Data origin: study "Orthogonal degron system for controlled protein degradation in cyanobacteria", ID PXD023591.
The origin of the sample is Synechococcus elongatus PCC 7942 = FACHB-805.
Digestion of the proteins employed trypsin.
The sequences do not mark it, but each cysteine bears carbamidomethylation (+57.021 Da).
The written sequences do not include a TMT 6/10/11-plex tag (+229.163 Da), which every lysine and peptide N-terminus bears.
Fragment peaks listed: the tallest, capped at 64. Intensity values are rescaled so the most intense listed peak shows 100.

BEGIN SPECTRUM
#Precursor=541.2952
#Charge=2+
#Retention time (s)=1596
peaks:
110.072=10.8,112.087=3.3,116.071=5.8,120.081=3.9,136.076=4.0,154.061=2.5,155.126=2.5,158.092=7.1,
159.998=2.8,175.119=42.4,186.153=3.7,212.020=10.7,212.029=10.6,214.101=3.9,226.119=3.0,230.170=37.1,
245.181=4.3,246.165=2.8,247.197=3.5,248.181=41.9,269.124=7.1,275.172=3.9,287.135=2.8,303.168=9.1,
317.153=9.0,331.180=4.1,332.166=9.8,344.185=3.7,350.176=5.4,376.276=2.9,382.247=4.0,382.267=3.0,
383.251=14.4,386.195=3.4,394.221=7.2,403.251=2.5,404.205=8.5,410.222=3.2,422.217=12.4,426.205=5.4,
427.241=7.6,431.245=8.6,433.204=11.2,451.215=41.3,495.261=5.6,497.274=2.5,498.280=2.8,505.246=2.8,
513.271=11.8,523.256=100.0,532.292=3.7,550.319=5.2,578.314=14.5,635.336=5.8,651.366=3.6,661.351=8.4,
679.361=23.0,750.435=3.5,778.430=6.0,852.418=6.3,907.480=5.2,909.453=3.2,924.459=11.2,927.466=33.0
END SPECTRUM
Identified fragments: 175.119 -> y1, 431.245 -> b3, 578.314 -> b4, 679.361 -> b5, 778.430 -> b6, 907.480 -> b7, 158.092 -> y1-NH3, 287.135 -> y2-NH3, 661.351 -> b5-H2O, 403.251 -> a3, 550.319 -> a4, 651.366 -> a5, 750.435 -> a6, 532.292 -> precursor-H2O++, 112.087 -> imm R-NH3, 120.081 -> imm F, 230.170 -> whole tag
Peptide candidates:
1. GGSFTVER [0.99]
Precursor error: -0.8 ppm
Matched intensity: 28%
Backbone bonds with an ion: 5 of 7
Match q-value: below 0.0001
Neutral mass: 1080.576 Da